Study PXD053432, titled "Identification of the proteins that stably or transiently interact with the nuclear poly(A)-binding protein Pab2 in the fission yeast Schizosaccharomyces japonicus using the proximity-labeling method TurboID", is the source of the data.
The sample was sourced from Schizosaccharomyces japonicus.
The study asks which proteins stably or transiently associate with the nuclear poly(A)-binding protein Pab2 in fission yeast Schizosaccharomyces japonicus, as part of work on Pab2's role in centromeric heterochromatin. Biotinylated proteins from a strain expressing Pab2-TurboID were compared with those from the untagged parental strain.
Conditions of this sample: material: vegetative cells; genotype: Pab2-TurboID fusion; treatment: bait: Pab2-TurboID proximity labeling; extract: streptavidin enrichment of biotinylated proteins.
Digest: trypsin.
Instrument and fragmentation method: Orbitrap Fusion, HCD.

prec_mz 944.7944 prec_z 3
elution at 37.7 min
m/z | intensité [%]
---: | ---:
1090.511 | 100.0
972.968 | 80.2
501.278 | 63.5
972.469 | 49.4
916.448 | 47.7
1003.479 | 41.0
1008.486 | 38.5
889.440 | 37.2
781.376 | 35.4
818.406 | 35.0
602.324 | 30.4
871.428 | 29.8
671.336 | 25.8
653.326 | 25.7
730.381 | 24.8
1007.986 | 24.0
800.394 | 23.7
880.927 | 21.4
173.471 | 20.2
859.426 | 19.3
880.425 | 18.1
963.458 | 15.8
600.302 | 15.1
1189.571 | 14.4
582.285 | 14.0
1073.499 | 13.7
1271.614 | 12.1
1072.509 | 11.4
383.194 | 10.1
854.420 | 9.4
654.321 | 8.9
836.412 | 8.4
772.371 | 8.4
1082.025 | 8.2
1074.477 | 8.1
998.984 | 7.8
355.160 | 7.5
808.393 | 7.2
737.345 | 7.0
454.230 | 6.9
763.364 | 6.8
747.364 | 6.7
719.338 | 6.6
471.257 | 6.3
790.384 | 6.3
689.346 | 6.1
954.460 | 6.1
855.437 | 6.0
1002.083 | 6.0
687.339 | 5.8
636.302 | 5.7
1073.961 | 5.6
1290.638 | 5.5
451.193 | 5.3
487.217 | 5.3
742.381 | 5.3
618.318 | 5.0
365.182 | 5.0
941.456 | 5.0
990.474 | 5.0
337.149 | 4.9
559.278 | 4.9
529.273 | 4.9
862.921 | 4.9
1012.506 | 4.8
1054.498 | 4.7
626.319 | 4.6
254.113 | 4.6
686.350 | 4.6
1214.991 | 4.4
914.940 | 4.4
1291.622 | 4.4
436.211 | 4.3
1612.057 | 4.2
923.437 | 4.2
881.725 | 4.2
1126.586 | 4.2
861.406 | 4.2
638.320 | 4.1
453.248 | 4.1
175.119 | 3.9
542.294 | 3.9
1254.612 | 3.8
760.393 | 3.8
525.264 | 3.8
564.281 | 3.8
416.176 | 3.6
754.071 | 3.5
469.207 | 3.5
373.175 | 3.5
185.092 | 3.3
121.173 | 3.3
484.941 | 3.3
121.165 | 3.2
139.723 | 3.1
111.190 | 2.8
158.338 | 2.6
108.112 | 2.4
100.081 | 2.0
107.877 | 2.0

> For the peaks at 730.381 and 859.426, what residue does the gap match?
Peak-to-peak difference 129.045; matches glutamate (E), residue mass 129.043.

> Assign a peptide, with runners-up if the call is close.
EAAAGSLAFAPSPTPSSTVSSGEQTPTQR, 99%

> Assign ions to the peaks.
175.119 y1; 501.278 y4; 602.324 y5; 730.381 y6; 859.426 y7; 916.448 y8; 1003.479 y9; 1090.511 y10; 1189.571 y11; 1290.638 y12; 781.376 y15++; 880.425 y17++; 972.469 y19++; 1007.986 y20++; 854.420 y26+++; 487.217 b6; 600.302 b7; 671.336 b8; 818.406 b9; 889.440 b10; 1271.614 b14; 1072.509 y10-H2O; 772.371 y15-H2O++; 914.940 y18-H2O++; 963.458 y19-H2O++; 998.984 y20-H2O++; 254.113 b3-H2O; 469.207 b6-H2O; 582.285 b7-H2O; 653.326 b8-H2O; 800.394 b9-H2O; 871.428 b10-H2O; 185.092 internal PS; 383.194 internal PSPT; 416.176 internal GEQT; 880.927 y17++ M+1; 972.968 y19++ M+1; 1008.486 y20++ M+1